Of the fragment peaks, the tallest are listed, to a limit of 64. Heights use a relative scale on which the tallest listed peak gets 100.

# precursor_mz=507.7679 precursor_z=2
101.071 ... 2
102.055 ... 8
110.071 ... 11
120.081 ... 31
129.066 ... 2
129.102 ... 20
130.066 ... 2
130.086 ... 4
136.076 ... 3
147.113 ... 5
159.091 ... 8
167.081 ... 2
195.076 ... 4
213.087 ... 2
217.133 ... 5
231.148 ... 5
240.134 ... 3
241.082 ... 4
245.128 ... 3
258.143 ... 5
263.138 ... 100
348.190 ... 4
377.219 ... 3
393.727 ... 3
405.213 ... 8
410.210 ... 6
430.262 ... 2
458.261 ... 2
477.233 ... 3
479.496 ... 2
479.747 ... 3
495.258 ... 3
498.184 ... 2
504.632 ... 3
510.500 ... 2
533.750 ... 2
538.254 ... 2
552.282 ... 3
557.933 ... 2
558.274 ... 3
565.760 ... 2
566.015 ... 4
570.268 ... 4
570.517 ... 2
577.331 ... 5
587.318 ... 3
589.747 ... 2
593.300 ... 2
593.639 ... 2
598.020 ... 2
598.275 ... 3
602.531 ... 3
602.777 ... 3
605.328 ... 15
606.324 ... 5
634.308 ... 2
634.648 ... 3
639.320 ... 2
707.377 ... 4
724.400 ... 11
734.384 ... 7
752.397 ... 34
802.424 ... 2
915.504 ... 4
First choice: KESLFFPF
Confidence: 95%
Modifications: none
Elemental formula: C52H71N9O12
Monoisotopic mass: 1013.5222 Da
Error: -1.0 ppm
Matched intensity: 59%
Cleavages seen: 4 of 7
Specificity: one end was not made by the enzyme
Explained peaks: 102.055 = Imm-E, 120.081 = Imm-F, 240.134 = b(2)-H2O, 245.128 = y(2)-H2O, 258.143 = b(2), 263.138 = y(2), 348.190 = internal SLF, 410.210 = y(3), 458.261 = b(4), 477.233 = internal ESLF, 495.258 = internal SLFF, 577.331 = a(5), 587.318 = b(5)-H2O, 605.328 = b(5), 724.400 = a(6), 734.384 = b(6)-H2O, 752.397 = b(6)

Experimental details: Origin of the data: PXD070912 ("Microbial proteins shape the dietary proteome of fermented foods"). Experimental condition: material: tempeh; extract: SDS lysate, S-Trap tryptic peptides. Proteolytic enzyme: trypsin. Acquisition details: instrument Orbitrap Exploris 480, fragmentation HCD.